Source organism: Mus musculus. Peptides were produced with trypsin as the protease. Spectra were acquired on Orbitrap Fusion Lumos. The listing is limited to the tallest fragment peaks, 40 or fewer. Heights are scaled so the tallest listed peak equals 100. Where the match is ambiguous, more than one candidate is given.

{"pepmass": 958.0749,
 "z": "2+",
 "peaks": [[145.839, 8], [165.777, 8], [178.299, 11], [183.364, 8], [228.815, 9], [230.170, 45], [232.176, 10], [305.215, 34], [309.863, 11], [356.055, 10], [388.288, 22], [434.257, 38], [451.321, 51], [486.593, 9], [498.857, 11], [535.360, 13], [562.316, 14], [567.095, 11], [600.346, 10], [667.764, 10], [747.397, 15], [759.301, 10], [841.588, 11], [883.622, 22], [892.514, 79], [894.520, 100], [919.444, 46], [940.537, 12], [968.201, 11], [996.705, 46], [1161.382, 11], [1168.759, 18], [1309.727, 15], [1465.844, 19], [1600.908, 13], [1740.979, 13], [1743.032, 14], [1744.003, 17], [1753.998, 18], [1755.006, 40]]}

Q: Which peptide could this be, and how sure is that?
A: [TMTpro]-EQGQGDLK[TMTpro]K[TMTpro] (99%)

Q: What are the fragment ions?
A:
305.215  whole tag
434.257  b1
451.321  y1
562.316  b2
747.397  b4
883.622  y2
919.444  b6
996.705  y3
1168.759  y5

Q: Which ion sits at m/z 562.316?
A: The m/z 562.316 peak is b2, meaning the first 2 residues (EQ), charge 1+.